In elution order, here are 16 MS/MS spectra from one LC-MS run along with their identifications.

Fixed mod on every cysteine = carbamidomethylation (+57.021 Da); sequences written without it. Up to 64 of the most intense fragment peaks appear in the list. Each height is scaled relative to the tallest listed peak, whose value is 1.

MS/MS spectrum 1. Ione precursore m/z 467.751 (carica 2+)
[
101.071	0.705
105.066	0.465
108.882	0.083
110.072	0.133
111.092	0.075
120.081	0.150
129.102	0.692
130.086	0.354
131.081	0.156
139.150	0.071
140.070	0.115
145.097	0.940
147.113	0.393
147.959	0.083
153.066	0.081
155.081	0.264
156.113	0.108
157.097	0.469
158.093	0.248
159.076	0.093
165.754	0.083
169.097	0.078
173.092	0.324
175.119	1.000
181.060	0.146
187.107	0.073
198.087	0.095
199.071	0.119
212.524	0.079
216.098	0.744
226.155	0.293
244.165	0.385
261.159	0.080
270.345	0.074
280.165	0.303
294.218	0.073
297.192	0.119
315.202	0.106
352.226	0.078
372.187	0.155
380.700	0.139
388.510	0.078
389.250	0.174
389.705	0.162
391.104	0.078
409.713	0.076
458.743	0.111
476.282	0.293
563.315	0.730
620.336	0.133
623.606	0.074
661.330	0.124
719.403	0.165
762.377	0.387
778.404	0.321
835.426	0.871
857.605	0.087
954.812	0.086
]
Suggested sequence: VGSQSSTLR, 99%
PTMs: none
Theoretical neutral mass: 933.4880 Da
Bonds covered: 6 of 8
What each peak is: y1 +R (175.119), y3 +TL (389.250), y4 +S (476.282), y5 +S (563.315), y7 +SQ (778.404), y7 2+ (389.705), y8 +G (835.426), b2 +VG (157.097), b4 +SQ (372.187), y1-NH3 (158.093), y7-H2O 2+ (380.700), a2 (129.102), p-H2O 2+ (458.743), imm. Q (101.071)

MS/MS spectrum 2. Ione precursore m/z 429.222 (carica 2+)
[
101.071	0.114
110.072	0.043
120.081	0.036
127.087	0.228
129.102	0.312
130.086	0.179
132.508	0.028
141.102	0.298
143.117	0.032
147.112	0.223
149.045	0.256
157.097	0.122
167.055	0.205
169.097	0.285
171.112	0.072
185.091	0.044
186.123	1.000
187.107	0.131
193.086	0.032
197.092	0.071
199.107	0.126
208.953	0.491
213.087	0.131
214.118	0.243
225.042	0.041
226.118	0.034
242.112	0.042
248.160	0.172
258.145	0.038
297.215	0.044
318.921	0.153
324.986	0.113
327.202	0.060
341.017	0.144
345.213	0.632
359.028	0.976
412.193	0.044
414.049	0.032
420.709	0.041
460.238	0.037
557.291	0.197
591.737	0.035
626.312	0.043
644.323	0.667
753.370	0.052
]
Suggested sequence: NVSPDPTK, 99%
PTMs: none
Theoretical neutral mass: 856.4290 Da
Bonds covered: 6 of 7
What each peak is: y1 +K (147.112), y2 +T (248.160), y3 +P (345.213), y4 +D (460.238), y5 +P (557.291), y6 +S (644.323), b2 +NV (214.118), y1-H2O (129.102), y1-NH3 (130.086), y3-H2O (327.202), y6-H2O (626.312), b2-NH3 (197.092), a2 (186.123), p-NH3 2+ (420.709), SP-CO internal (157.097), VS-H2O internal (169.097), PT-CO internal (171.112), SP internal (185.091), VS internal (187.107), PT internal (199.107), PD internal (213.087)

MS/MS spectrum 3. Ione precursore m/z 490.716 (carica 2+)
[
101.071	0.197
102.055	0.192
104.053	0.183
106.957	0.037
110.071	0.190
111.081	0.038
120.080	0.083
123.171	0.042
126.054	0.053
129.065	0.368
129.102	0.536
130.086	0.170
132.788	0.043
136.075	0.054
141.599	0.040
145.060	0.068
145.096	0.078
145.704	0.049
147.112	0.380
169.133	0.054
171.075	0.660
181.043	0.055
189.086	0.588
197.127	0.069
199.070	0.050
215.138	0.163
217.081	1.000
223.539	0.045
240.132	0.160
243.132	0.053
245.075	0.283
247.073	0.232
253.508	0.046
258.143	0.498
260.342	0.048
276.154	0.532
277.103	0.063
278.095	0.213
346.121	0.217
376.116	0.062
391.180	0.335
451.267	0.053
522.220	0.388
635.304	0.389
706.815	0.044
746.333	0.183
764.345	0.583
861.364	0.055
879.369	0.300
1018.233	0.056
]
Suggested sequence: TDEIMDEK, 99%
PTMs: none
Theoretical neutral mass: 979.4168 Da
Bonds covered: 7 of 7
What each peak is: y1 +K (147.112), y2 +E (276.154), y3 +D (391.180), y4 +M (522.220), y5 +I (635.304), y6 +E (764.345), y7 +D (879.369), b2 +TD (217.081), b3 +E (346.121), y1-H2O (129.102), y1-NH3 (130.086), y2-H2O (258.143), y6-H2O (746.333), y7-H2O (861.364), b2-H2O (199.070), a2 (189.086), EI-CO internal (215.138), EI internal (243.132), DE internal (245.075), MD internal (247.073), MDE internal (376.116), imm. E (102.055), imm. M (104.053)

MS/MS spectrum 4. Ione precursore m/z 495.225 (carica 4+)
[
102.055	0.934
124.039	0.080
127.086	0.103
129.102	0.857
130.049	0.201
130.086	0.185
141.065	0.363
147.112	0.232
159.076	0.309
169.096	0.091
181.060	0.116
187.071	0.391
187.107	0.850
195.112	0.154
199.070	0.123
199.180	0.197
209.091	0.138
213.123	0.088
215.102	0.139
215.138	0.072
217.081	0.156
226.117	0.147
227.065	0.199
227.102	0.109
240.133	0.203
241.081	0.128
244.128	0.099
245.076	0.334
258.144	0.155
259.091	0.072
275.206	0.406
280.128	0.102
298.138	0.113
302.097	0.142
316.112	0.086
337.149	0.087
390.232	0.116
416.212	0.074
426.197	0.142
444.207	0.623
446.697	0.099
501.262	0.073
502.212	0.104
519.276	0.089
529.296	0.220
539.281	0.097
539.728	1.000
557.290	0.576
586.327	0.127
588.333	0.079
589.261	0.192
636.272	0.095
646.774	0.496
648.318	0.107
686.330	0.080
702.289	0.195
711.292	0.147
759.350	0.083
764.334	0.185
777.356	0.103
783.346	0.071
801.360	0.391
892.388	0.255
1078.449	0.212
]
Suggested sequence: KEGEIEDVGEDEEEDKK, 99%
PTMs: none
Theoretical neutral mass: 1976.8698 Da
Bonds covered: 13 of 16
What each peak is: y1 +K (147.112), y2 +K (275.206), y3 +D (390.232), y4 +E (519.276), y5 +E (648.318), y6 +E (777.356), y7 +D (892.388), y7 2+ (446.697), y9 +GE (1078.449), y9 2+ (539.728), y10 2+ +V (589.261), y11 2+ +D (646.774), y12 2+ +E (711.292), b2 +KE (258.144), b4 +GE (444.207), b5 +I (557.290), b6 +E (686.330), b7 +D (801.360), y1-H2O (129.102), y1-NH3 (130.086), y3-NH3 2+ (187.107), y4-H2O (501.262), y6-H2O (759.350), y8-H2O 2+ (502.212), y12-H2O 2+ (702.289), b2-H2O (240.133), b4-H2O (426.197), b5-H2O (539.281), b7-H2O (783.346), a4 (416.212), a5 (529.296), EG-CO internal (159.076), EG internal (187.071), DV internal (215.102), ED-CO internal (217.081), ED-H2O internal (227.065), EE-H2O internal (241.081), DK internal (244.128), ED internal (245.076), EE internal (259.091), GED internal (302.097), EGE internal (316.112), imm. E (102.055)

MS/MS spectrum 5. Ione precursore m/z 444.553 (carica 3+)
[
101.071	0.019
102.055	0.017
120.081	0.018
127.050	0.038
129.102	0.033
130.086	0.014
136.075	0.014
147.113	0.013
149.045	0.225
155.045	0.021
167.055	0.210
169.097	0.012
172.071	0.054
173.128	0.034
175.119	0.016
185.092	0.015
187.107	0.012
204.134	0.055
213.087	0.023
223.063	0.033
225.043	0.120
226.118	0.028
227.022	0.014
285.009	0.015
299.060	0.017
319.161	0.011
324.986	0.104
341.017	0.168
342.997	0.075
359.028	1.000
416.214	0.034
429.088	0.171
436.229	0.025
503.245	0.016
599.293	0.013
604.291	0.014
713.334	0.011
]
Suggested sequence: GNVSIQETSPDGK, 90%
PTMs: none
Theoretical neutral mass: 1330.6365 Da
Bonds covered: 7 of 12
What each peak is: y1 +K (147.113), y2 +G (204.134), y3 +D (319.161), y4 +P (416.214), y5 +S (503.245), y6 +T (604.291), b2 +GN (172.071), y1-H2O (129.102), y1-NH3 (130.086), y2-NH3 (187.107), b2-NH3 (155.045), imm. Q (101.071), imm. E (102.055)

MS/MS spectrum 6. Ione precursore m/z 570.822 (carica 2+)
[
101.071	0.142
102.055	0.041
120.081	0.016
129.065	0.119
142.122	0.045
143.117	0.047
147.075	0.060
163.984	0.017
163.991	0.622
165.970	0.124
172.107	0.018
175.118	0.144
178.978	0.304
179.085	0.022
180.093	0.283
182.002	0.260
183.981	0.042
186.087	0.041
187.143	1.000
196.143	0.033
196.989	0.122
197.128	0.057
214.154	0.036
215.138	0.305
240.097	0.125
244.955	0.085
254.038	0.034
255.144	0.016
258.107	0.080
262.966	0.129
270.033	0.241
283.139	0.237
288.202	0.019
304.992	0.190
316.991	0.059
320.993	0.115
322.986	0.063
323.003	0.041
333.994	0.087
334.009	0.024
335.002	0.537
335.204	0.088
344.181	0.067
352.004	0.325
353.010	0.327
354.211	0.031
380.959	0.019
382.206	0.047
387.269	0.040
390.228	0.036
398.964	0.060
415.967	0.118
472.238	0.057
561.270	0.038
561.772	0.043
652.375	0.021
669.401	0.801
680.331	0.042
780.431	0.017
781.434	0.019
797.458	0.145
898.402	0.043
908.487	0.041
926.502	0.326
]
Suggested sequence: TIEQPGQVLR, 99%
PTMs: none
Theoretical neutral mass: 1139.6299 Da
Bonds covered: 6 of 9
What each peak is: y1 +R (175.118), y2 +L (288.202), y3 +V (387.269), y6 +PGQ (669.401), y6 2+ (335.204), y7 +Q (797.458), y8 +E (926.502), b2 +TI (215.138), b3 +E (344.181), b4 +Q (472.238), y6-NH3 (652.375), y7-NH3 (780.431), y8-H2O (908.487), b2-H2O (197.128), a2 (187.143), QPG internal (283.139), PGQV internal (382.206), imm. Q (101.071), imm. E (102.055)

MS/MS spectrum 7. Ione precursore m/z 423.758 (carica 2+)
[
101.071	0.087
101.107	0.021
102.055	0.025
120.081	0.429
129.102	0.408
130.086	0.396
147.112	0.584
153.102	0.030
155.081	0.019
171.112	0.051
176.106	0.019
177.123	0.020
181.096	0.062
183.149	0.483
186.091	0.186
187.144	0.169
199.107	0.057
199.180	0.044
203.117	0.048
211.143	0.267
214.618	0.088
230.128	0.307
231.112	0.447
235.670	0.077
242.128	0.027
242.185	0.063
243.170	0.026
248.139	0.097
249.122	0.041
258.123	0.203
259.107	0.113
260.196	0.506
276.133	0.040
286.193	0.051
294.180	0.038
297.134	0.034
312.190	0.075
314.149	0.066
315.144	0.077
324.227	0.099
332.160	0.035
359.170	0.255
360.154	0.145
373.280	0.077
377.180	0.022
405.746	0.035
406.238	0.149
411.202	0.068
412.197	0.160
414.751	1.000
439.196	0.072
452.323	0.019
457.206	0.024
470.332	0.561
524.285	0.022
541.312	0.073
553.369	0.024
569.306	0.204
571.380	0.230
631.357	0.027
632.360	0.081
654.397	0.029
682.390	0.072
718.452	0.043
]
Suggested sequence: QFTPILK, 99%
PTMs: none
Theoretical neutral mass: 845.5011 Da
Bonds covered: 6 of 6
What each peak is: y1 +K (147.112), y2 +L (260.196), y3 +I (373.280), y4 +P (470.332), y4 2+ (235.670), y5 +T (571.380), y5 2+ (286.193), y6 +F (718.452), b2 +QF (276.133), b3 +T (377.180), y1-H2O (129.102), y1-NH3 (130.086), y2-H2O (242.185), y2-NH3 (243.170), y4-H2O (452.323), y5-H2O (553.369), b2-H2O (258.123), b2-NH3 (259.107), b3-H2O (359.170), b3-NH3 (360.154), b4-NH3 (457.206), b5-H2O (569.306), b6-H2O (682.390), a1 (101.071), a2 (248.139), p-H2O 2+ (414.751), TP-CO internal (171.112), TP-H2O internal (181.096), PI-CO internal (183.149), TP internal (199.107), PI internal (211.143), FT-H2O internal (231.112), FT internal (249.122), TPI-H2O internal (294.180), TPI internal (312.190), PIL internal (324.227), imm. K (101.107), imm. F (120.081)

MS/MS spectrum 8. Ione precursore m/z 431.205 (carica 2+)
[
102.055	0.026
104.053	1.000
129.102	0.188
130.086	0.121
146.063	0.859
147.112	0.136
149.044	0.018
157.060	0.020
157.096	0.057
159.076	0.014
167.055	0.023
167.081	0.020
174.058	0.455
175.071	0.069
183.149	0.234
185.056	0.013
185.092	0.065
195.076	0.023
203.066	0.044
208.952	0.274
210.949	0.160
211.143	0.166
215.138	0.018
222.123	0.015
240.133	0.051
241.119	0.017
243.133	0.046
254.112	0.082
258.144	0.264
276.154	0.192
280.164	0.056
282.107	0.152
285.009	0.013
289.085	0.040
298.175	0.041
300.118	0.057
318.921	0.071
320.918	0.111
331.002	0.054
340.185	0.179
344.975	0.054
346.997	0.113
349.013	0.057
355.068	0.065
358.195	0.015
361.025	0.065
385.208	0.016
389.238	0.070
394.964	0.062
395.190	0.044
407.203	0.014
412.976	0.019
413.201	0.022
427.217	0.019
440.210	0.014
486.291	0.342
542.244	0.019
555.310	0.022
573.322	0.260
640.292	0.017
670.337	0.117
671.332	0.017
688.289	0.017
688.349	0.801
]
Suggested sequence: (+42.01)-MDSPLEK, 98%
PTMs: acetylation on the N-terminus
Theoretical neutral mass: 860.3950 Da
Bonds covered: 6 of 6
What each peak is: y1 +K (147.112), y2 +E (276.154), y3 +L (389.238), y4 +P (486.291), y5 +S (573.322), y6 +D (688.349), b1 +(+42.01)-M (174.058), b2 +D (289.085), y1-H2O (129.102), y1-NH3 (130.086), y2-H2O (258.144), y5-H2O (555.310), y6-H2O (670.337), a1 (146.063), SP-CO internal (157.096), SP-H2O internal (167.081), DS-CO internal (175.071), PL-CO internal (183.149), DS-H2O internal (185.056), SP internal (185.092), DS internal (203.066), PL internal (211.143), LE-CO internal (215.138), LE internal (243.133), SPL-H2O internal (280.164), DSP-H2O internal (282.107), SPL internal (298.175), DSP internal (300.118), PLE internal (340.185), DSPL internal (413.201), SPLE internal (427.217), imm. E (102.055), imm. M (104.053)

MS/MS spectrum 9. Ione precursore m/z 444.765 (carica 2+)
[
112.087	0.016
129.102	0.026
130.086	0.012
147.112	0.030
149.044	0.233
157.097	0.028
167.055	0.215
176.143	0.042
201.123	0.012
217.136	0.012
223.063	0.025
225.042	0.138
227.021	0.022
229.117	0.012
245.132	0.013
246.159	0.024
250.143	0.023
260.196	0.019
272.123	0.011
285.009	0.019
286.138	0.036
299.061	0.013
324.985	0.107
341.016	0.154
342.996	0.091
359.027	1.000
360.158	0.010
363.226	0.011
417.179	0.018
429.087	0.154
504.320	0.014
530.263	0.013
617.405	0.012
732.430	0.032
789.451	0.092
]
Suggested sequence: VGDLMIIK, 90%
PTMs: none
Theoretical neutral mass: 887.5150 Da
Bonds covered: 6 of 7
What each peak is: y1 +K (147.112), y2 +I (260.196), y4 +MI (504.320), y5 +L (617.405), y6 +D (732.430), y7 +G (789.451), b2 +VG (157.097), b3 +D (272.123), y1-NH3 (130.086), a2 (129.102)

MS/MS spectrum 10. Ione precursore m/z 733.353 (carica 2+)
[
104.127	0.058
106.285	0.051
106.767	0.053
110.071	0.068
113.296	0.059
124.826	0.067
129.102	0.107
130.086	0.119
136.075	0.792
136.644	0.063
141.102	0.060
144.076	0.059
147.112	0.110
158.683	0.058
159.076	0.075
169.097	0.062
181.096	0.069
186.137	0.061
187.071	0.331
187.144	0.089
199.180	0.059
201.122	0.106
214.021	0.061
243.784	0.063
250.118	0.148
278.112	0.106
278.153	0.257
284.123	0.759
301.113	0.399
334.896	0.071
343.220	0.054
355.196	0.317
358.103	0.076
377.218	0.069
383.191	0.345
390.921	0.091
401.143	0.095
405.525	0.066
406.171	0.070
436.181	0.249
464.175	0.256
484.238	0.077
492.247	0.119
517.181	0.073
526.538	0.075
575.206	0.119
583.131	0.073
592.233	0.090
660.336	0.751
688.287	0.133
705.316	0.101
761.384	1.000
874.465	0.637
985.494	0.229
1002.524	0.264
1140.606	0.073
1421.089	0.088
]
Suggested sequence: ADNYQITPADVMK, 99%
PTMs: none
Theoretical neutral mass: 1464.6919 Da
Bonds covered: 10 of 12
What each peak is: y1 +K (147.112), y2 +M (278.153), y3 +V (377.218), y4 +D (492.247), y6 +PA (660.336), y7 +T (761.384), y8 +I (874.465), y9 +Q (1002.524), b2 +AD (187.071), b3 +N (301.113), b4 +Y (464.175), b5 +Q (592.233), b6 +I (705.316), y1-H2O (129.102), y1-NH3 (130.086), y9-NH3 (985.494), b5-NH3 (575.206), b6-NH3 (688.287), a2 (159.076), a4 (436.181), PA-CO internal (141.102), PA internal (169.097), NY-CO internal (250.118), NY internal (278.112), PAD internal (284.123), PADV internal (383.191), NYQ internal (406.171), imm. Y (136.075)

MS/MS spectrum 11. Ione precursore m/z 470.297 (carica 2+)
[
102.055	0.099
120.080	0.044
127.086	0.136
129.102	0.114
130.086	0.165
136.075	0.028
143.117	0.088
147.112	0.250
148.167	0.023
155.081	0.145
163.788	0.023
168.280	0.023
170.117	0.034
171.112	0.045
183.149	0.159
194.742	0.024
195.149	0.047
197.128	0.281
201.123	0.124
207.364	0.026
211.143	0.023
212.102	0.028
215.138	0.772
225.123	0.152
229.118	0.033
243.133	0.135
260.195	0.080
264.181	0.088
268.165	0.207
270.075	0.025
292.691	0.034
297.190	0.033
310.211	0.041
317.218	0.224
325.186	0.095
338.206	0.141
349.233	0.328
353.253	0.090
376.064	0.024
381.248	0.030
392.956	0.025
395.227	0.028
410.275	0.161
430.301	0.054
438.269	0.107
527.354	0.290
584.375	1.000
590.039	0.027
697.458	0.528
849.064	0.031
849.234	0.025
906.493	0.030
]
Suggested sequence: ELLGPLGIK, 99%
PTMs: none
Theoretical neutral mass: 938.5801 Da
Bonds covered: 7 of 8
What each peak is: y1 +K (147.112), y2 +I (260.195), y3 +G (317.218), y4 +L (430.301), y5 +P (527.354), y5 2+ (264.181), y6 +G (584.375), y6 2+ (292.691), y7 +L (697.458), y7 2+ (349.233), b2 +EL (243.133), y1-H2O (129.102), y1-NH3 (130.086), b2-H2O (225.123), b3-H2O (338.206), b4-H2O (395.227), a1 (102.055), a2 (215.138), GP-CO internal (127.086), LG-CO internal (143.117), GP internal (155.081), LG internal (171.112), PL-CO internal (183.149), PL internal (211.143), LGP internal (268.165), GPLG internal (325.186), LLGP internal (381.248)

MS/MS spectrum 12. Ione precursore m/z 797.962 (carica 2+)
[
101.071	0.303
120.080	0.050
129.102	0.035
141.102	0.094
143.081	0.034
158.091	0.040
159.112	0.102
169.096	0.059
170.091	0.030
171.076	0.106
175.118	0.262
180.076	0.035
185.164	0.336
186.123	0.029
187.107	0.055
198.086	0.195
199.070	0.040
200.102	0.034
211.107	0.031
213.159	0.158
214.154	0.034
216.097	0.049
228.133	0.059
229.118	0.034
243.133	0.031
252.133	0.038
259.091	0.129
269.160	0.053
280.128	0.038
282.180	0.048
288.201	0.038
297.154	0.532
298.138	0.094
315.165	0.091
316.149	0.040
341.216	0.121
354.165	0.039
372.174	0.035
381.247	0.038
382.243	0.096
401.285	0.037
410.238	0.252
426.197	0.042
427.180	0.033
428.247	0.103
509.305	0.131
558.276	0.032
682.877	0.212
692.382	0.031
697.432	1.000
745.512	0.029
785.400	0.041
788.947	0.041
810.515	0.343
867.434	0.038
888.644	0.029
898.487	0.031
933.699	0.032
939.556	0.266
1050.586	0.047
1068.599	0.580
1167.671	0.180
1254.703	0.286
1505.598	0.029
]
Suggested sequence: IVQSVEELPAQIIR, 99%
PTMs: none
Theoretical neutral mass: 1593.9090 Da
Bonds covered: 10 of 13
What each peak is: y1 +R (175.118), y2 +I (288.201), y3 +I (401.285), y6 +PAQ (697.432), y7 +L (810.515), y8 +E (939.556), y9 +E (1068.599), y10 +V (1167.671), y11 +S (1254.703), b2 +IV (213.159), b3 +Q (341.216), b4 +S (428.247), b7 +VEE (785.400), b8 +L (898.487), y1-NH3 (158.091), y9-H2O (1050.586), y12-H2O 2+ (682.877), b4-H2O (410.238), b5-H2O (509.305), a2 (185.164), p-H2O 2+ (788.947), PA-CO internal (141.102), SV-CO internal (159.112), PA internal (169.096), SV internal (187.107), QS-H2O internal (198.086), AQ internal (200.102), VE-H2O internal (211.107), QS internal (216.097), VQ internal (228.133), VE internal (229.118), EL internal (243.133), EE internal (259.091), LPA internal (282.180), PAQ internal (297.154), SVE-H2O internal (298.138), VQS internal (315.165), SVE internal (316.149), EEL-H2O internal (354.165), EEL internal (372.174), imm. Q (101.071)

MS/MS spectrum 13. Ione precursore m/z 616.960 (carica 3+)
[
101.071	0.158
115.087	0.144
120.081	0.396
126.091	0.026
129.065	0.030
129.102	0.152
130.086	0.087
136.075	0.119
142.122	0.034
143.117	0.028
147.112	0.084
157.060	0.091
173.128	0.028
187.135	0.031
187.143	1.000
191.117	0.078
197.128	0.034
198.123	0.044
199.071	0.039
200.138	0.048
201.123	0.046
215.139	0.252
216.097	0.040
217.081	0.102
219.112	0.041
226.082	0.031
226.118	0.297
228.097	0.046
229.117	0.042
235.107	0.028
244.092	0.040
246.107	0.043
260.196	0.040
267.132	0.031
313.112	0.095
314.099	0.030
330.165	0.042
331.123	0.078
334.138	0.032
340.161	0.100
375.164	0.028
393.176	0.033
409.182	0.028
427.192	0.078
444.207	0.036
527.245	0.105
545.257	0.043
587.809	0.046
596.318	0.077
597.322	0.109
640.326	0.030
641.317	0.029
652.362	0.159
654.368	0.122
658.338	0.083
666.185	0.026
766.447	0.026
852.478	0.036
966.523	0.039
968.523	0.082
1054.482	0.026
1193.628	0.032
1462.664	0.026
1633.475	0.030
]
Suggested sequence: TIAFDFTSGNINEYEK, 90%
PTMs: none
Theoretical neutral mass: 1847.8578 Da
Bonds covered: 4 of 15
What each peak is: y1 +K (147.112), y9 2+ (527.245), b2 +TI (215.139), b10 (1054.482), y1-H2O (129.102), y1-NH3 (130.086), b2-H2O (197.128), a2 (187.143), TSG-H2O internal (228.097), TSG internal (246.107), AFD internal (334.138), FTSG internal (393.176), imm. F (120.081), imm. Y (136.075)

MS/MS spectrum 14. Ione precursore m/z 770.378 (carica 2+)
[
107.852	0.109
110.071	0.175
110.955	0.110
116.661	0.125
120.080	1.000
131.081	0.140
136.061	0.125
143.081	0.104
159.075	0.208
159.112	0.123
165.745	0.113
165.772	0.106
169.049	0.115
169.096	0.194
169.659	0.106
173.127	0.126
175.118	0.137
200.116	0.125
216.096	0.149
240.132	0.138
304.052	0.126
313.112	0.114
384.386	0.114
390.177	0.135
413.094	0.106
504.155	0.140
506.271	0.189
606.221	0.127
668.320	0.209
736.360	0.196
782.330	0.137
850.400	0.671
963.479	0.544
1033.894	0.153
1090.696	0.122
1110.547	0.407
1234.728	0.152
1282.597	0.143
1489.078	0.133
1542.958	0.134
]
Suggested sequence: VSAGDFLNTEMSIR, 99%
PTMs: none
Theoretical neutral mass: 1538.7399 Da
Bonds covered: 7 of 13
What each peak is: y1 +R (175.118), y4 +MSI (506.271), y6 +TE (736.360), y7 +N (850.400), y8 +L (963.479), y9 +F (1110.547), y11 +GD (1282.597), y12-H2O 2+ (668.320), b2-H2O (169.096), b3-H2O (240.132), a2 (159.112), SA-CO internal (131.081), SA internal (159.075), NT internal (216.096), imm. F (120.080)

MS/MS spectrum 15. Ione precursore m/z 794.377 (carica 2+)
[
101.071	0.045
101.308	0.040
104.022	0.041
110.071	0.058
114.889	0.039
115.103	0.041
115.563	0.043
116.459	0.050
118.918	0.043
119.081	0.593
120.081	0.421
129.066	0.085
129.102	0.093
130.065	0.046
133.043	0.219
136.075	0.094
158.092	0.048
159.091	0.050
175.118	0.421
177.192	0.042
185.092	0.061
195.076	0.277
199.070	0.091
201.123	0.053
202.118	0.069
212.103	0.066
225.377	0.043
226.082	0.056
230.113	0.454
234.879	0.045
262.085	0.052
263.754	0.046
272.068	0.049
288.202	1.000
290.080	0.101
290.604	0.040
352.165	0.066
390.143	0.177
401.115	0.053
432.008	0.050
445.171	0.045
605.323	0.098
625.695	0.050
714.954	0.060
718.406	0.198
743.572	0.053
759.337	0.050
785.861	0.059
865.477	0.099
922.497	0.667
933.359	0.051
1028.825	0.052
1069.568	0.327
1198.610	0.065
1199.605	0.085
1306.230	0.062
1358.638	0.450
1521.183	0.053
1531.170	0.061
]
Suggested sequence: TQCEFGFLTTDIR, 99%
PTMs: only the fixed ones
Theoretical neutral mass: 1586.7399 Da
Bonds covered: 9 of 12
What each peak is: y1 +R (175.118), y2 +I (288.202), y5 +TTD (605.323), y6 +L (718.406), y7 +F (865.477), y8 +G (922.497), y9 +F (1069.568), y10 +E (1198.610), y11 +C (1358.638), b2 +TQ (230.113), b3 +C (390.143), y1-NH3 (158.092), b2-H2O (212.103), a2 (202.118), p-NH3 2+ (785.861), CE-CO internal (262.085), CE-H2O internal (272.068), CE internal (290.080), FGF internal (352.165), imm. Q (101.071), imm. F (120.081), imm. C(cam) (133.043), y10 isotope (1199.605)

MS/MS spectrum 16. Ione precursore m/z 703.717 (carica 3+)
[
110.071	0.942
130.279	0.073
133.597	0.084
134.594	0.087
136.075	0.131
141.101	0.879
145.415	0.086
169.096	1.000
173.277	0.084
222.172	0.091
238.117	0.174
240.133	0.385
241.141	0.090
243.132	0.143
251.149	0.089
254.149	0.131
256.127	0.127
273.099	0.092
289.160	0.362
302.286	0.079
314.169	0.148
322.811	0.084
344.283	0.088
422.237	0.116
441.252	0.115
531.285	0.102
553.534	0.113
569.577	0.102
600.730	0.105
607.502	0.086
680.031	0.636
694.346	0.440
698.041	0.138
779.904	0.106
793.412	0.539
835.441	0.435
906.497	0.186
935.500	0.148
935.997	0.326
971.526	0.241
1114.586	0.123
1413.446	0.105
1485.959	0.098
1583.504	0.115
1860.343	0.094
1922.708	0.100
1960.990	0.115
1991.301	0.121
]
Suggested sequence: APASLLEALEAHLVYLEGGR, 90%
PTMs: none
Theoretical neutral mass: 2108.1266 Da
Bonds covered: 10 of 19
What each peak is: y3 +GGR (289.160), y5 +LE (531.285), y6 +Y (694.346), y7 +V (793.412), y8 +L (906.497), y10 +AH (1114.586), y15 2+ (835.441), y17 2+ +SL (935.500), y19 3+ +PA (680.031), b2 +AP (169.096), b3 +A (240.133), b5-H2O (422.237), a2 (141.101), p-NH3 3+ (698.041), PAS-H2O internal (238.117), LE internal (243.132), HL internal (251.149), PAS internal (256.127), LEA internal (314.169), imm. H (110.071), imm. Y (136.075), y17 2+ isotope (935.997)

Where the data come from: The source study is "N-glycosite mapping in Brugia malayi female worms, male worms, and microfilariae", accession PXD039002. The sample derives from Brugia malayi. Sample details: material: whole worms; time: adult female; treatment: PNGase F deglycosylation in 18O water; extract: total tryptic peptides (no enrichment). For digestion, trypsin was used. Acquisition: HCD on Q Exactive.